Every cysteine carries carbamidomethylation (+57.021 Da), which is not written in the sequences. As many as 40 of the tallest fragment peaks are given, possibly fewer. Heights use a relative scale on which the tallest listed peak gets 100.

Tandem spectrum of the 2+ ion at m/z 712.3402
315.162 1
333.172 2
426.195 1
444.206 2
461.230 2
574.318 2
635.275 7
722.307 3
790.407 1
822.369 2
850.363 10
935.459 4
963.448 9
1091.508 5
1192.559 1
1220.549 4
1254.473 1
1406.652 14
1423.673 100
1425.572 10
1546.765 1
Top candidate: RDFTDSQLQEGK
Probability: 99%
Next best: n/a
Modifications: none
Chemical formula: C59H94N18O23
Calculated mass: 1422.6739 Da
Precursor error: -5.7 ppm
Intensity explained: 84%
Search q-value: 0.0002
From protein: Transgelin (Tagln, P37804)
Residues: 161-172
Matched peaks:
315.162 1 y3-18
333.172 2 y3
426.195 1 unknown
444.206 2 y4-17
461.230 2 y4
574.318 2 y5
635.275 7 b5
722.307 3 b6
790.407 1 unknown
822.369 2 a7
850.363 10 b7
935.459 4 a8
963.448 9 b8
1091.508 5 b9
1192.559 1 a10
1220.549 4 b10
1254.473 1 unknown
1406.652 14 unknown
1423.673 100 prec
1425.572 10 unknown
1546.765 1 unknown

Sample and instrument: The sample was taken from Mus musculus. Protein cleavage by trypsin. Spectrometer: timsTOF Pro. Fragment m/z values are singly charged equivalents where a charge could be assigned, and as recorded otherwise.